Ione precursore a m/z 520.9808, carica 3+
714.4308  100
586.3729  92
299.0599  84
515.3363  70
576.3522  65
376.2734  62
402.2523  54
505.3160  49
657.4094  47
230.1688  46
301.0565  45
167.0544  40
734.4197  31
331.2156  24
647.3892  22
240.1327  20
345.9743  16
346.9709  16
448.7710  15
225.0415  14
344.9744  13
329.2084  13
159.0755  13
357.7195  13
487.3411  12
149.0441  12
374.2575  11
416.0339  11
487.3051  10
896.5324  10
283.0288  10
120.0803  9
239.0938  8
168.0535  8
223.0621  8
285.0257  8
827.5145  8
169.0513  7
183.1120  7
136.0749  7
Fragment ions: 376.2734: y1 +K[TMT6plex], 505.3160: y2 +E, 576.3522: y3 +A, 647.3892: y4 +A, 734.4197: y5 +S, 331.2156: b1 +[TMT6plex]-T, 402.2523: b2 +A, 515.3363: b3 +L, 586.3729: b4 +A, 657.4094: b5 +A, 714.4308: b6 +G, 827.5145: b7 +L, 487.3051: y2-H2O, 896.5324: b8-H2O, 374.2575: a2, 487.3411: a3, 159.0755: internal-SA, 230.1688: intact tag
Possible peptides:
#1 [TMT6plex]-TALAAGLSAAEK[TMT6plex]	0.99
Modified residues: a TMT 6/10/11-plex tag on the N-terminus and a TMT 6/10/11-plex tag on K12
Chemical formula: C63[13C]8H123N15[15N]2O21
Error: -5.3 ppm
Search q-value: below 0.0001
Measured neutral mass: 1559.921 Da
Residues whose order the peaks leave open: none

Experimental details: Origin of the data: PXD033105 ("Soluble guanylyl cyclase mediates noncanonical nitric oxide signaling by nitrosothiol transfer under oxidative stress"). Species listed for the study: Mus musculus and Rattus norvegicus. Protein digestion was performed with trypsin. The peptides were measured on Q Exactive HF.